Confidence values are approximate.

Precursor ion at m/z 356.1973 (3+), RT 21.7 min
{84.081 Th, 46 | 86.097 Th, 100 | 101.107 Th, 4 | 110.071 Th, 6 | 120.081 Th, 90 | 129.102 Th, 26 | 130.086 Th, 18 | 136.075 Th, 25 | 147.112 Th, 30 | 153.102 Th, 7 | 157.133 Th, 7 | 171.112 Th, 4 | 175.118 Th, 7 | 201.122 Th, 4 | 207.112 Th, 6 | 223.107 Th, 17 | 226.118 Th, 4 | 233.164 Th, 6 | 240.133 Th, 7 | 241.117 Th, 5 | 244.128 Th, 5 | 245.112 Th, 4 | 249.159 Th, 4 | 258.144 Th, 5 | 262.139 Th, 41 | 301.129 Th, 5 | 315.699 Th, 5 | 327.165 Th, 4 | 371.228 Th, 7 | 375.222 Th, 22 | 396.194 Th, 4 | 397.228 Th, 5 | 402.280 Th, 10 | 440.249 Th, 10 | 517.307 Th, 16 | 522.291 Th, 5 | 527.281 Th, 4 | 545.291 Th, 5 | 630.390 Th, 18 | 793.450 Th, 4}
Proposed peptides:
#1 KELSSFIDK | 99%
Elemental formula: C48H79N11O16
Precursor error: -0.5 ppm
Explained intensity: 73%
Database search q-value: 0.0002
Organism: Homo sapiens
Assigned peaks:
{84.081 Th, 46 immonium K-NH3 | 86.097 Th, 100 immonium L/I | 101.107 Th, 4 a1 | 110.071 Th, 6 ? | 120.081 Th, 90 immonium F | 129.102 Th, 26 y1-H2O | 130.086 Th, 18 y1-NH3 | 136.075 Th, 25 ? | 147.112 Th, 30 y1 | 153.102 Th, 7 ? | 157.133 Th, 7 ? | 171.112 Th, 4 ? | 175.118 Th, 7 ? | 201.122 Th, 4 internal LS | 207.112 Th, 6 ? | 223.107 Th, 17 ? | 226.118 Th, 4 ? | 233.164 Th, 6 ? | 240.133 Th, 7 b2-H2O | 241.117 Th, 5 b2-NH3 | 244.128 Th, 5 y2-H2O | 245.112 Th, 4 y2-NH3 | 249.159 Th, 4 ? | 258.144 Th, 5 b2 | 262.139 Th, 41 y2 | 301.129 Th, 5 ? | 315.699 Th, 5 ? | 327.165 Th, 4 ? | 371.228 Th, 7 b3 | 375.222 Th, 22 y3 | 396.194 Th, 4 ? | 397.228 Th, 5 ? | 402.280 Th, 10 ? | 440.249 Th, 10 b4-H2O | 517.307 Th, 16 ? | 522.291 Th, 5 y4 | 527.281 Th, 4 b5-H2O | 545.291 Th, 5 b5 | 630.390 Th, 18 ? | 793.450 Th, 4 ?}
Another precursor seems to contribute: LASYLDKVR, 3+, precursor 355.54. Ions: y1 (175.118), y3 (402.280), y4 (517.307), y5 (630.390), y6 (793.450)

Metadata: The origin of the sample is Homo sapiens. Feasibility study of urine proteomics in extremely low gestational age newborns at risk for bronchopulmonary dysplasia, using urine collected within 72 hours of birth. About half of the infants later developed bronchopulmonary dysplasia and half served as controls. Sample conditions: material: urine; time: within 72 hours of birth; extract: MStern Blotting tryptic digest. Digested with trypsin. MS2 spectra: HCD, acquired on Q Exactive.